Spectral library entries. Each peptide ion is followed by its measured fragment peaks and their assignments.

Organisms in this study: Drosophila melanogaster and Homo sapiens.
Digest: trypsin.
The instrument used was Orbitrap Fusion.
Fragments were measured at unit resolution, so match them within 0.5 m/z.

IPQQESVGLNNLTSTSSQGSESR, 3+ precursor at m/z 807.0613
129.1=240
229.1=267
262.2=228 y2
354.1=180
384.2=194
483.2=246
535.2=455 y5
582.3=318
590.8=891 b11^2
591.5=214
596.2=275 b5
647.4=858 b12^2
663.2=292 y6
670.3=189
683.2=179 b6
689.2=232 b13-18^2 or b13-17^2
697.9=339 b13^2
750.2=647 y7
751.2=178 y7 isotope
764.2=205 b7-18
767.4=524
768.4=294
782.4=305 b7
788.7=177
837.2=813 y8
838.3=247 y8 isotope
839.3=363 b8
895.4=175
938.3=495 y9
939.3=179 y9 isotope
952.4=346 b9
1025.3=951 y10
1026.3=222 y10 isotope
1066.4=306 b10
1108.7=260
1109.5=260
1126.4=999 y11
1127.3=386 y11 isotope
1180.5=207 b11
1181.4=176 b11 isotope
Confidence in the match: 99%

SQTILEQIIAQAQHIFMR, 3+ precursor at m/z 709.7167
181.0=275
187.1=213
199.0=355
215.2=286
216.1=999 b2
217.0=145
258.0=174
299.1=544 b3-18
300.1=211
317.0=447 b3
328.1=151
371.1=454
384.1=197
412.1=280 b4-18
453.2=383 y3
484.1=283
551.3=280 y9^2
607.8=292 y10^2
664.4=207 y11^2
698.1=244
703.4=405 y5
704.3=146 y5 isotope
719.5=219
720.2=181
728.3=200 y12^2
793.3=308 y13^2
831.3=364 y6
849.5=603 y14^2
850.3=259
902.3=484 y7
903.2=270 y7 isotope
905.7=205
906.4=281 y15^2
956.6=587 y16^2
1030.3=340 y8
1031.3=239 y8 isotope
1101.4=769 y9
1102.4=476 y9 isotope
1214.5=390 y10
1215.5=230 y10 isotope
Confidence in the match: 99%